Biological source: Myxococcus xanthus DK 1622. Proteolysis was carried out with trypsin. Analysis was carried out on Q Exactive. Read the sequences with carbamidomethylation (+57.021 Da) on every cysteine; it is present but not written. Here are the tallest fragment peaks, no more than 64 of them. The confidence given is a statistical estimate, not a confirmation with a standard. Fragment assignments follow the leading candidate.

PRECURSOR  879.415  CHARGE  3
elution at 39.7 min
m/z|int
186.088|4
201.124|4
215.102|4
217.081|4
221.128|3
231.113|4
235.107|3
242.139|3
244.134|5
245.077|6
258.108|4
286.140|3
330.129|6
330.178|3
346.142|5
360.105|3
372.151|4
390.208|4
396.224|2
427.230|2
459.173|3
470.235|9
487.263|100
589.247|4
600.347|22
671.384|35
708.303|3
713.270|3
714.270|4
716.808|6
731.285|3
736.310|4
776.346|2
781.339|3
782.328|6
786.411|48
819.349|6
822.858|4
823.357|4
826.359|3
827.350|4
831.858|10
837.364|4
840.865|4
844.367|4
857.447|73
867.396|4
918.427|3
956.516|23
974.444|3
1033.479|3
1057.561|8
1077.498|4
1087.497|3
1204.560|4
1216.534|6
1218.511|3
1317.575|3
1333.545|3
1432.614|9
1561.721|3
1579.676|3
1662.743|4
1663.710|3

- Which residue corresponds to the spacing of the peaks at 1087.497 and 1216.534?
  A difference of 129.037 is observed; it matches glutamate (E), residue mass 129.043.

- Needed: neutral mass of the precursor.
  In daltons, 2635.223, from (m/z − 1.00728) × 3.

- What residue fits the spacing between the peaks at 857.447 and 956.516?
  Observed 99.069, residue mass 99.068, matched to valine (V).

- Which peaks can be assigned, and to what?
  390.208 → y4
487.263 → y5
244.134 → y5++
600.347 → y6
671.384 → y7
786.411 → y8
857.447 → y9
956.516 → y10
1057.561 → y11
215.102 → b2
330.129 → b3
459.173 → b4
731.285 → b7
844.367 → b8
1087.497 → b10
1216.534 → b11
1317.575 → b12
1432.614 → b13
716.808 → b13++
1579.676 → b14
840.865 → b15++
470.235 → y5-NH3
713.270 → b7-H2O
826.359 → b8-H2O
781.339 → b14-H2O++
1663.710 → b15-NH3
831.858 → b15-H2O++
201.124 → int TV
217.081 → int TD
245.077 → int DE
258.108 → int ADA
286.140 → int VAD
360.105 → int DDE

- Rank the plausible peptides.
  VDDEGNTIKDETDFTVADAIPGSAR (prob. 99%)

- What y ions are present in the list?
  y4, y5, y6, y7, y8, y9, y10 and y11.